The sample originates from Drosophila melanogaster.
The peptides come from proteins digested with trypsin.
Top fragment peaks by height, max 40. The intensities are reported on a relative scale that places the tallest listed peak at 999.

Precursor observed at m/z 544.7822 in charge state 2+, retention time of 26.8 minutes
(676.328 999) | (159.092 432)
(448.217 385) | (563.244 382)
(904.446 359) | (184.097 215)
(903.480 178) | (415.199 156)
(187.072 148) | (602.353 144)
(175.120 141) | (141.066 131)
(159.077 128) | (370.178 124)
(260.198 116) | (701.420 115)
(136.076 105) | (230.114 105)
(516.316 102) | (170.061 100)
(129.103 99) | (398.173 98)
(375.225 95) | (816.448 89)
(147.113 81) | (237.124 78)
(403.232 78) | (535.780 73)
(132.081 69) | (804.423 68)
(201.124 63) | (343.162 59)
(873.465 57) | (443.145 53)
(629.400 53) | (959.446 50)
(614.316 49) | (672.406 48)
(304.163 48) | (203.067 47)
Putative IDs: {"QSEDLLVER": "strong"}
Modifications: none
Formula: C45H77N13O18
Calculated monoisotopic mass: 1087.5510 Da
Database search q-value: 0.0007
Organism: Drosophila melanogaster
Residues whose order the peaks leave open: Q1-S2, E3-D4
What each peak is:
(676.328 999) "?" | (159.092 432) "?"
(448.217 385) "?" | (563.244 382) "?"
(904.446 359) "?" | (184.097 215) "?"
(903.480 178) "?" | (415.199 156) "?"
(187.072 148) "?" | (602.353 144) "?"
(175.120 141) "y1" | (141.066 131) "?"
(159.077 128) "?" | (370.178 124) "?"
(260.198 116) "?" | (701.420 115) "?"
(136.076 105) "?" | (230.114 105) "?"
(516.316 102) "y4" | (170.061 100) "?"
(129.103 99) "?" | (398.173 98) "?"
(375.225 95) "?" | (816.448 89) "?"
(147.113 81) "?" | (237.124 78) "?"
(403.232 78) "y3" | (535.780 73) "precursor-H2O++"
(132.081 69) "?" | (804.423 68) "?"
(201.124 63) "?" | (343.162 59) "?"
(873.465 57) "y7" | (443.145 53) "b4-NH3"
(629.400 53) "y5" | (959.446 50) "?"
(614.316 49) "?" | (672.406 48) "?"
(304.163 48) "y2" | (203.067 47) "?"
Likely interfering peptide: ADSDVNIDLK [z=2] - y1 147.11, b2 187.07, y2 260.20, y3 375.23, y5 602.35, y6 701.42, y7 816.45, y8 903.48